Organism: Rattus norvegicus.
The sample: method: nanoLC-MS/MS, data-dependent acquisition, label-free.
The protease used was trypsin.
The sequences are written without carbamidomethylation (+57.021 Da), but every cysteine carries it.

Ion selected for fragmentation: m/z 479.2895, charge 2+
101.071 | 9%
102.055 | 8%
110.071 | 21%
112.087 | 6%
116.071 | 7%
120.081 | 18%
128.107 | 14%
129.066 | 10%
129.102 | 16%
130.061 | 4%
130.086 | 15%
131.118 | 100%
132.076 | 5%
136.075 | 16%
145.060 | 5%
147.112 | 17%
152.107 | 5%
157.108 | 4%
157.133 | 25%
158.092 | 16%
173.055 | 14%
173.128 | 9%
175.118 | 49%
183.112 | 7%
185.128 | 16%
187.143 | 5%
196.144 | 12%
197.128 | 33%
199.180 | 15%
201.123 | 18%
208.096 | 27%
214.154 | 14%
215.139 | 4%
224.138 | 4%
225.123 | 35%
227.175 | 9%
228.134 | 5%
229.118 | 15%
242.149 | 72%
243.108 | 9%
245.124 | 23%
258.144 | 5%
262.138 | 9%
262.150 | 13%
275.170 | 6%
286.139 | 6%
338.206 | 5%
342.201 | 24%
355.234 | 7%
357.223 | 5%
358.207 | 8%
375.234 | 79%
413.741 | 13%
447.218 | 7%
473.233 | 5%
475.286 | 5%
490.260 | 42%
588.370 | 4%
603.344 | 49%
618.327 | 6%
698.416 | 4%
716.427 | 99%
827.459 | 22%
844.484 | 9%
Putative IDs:
1) LQLLDLSR (0.99)
Precursor error: -1.1 ppm | Share of listed intensity explained: 60% | Bond coverage: 7 of 7 | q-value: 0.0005 | From protein: Carboxypeptidase N subunit 2 (Cpn2, A6JRV3) | Organism: Rattus norvegicus
Ions assigned:
101.07	Q immonium
112.09	R-17 immonium
157.11	y1-18
158.09	y1-17
173.13	internal LS-28
175.12	y1
183.11	internal LS-18
199.18	internal LL-28
201.12	internal LS
214.15	a2
224.14	b2-18
225.12	b2-17
227.18	internal LL
229.12	internal LD
242.15	b2
245.12	y2-17
262.15	y2
338.21	b3-17
342.20	internal LLD
355.23	b3
357.22	y3-18
358.21	y3-17
375.23	y3
413.74	y7-18^2+
473.23	y4-17
490.26	y4
603.34	y5
698.42	y6-18
716.43	y6
827.46	y7-17
844.48	y7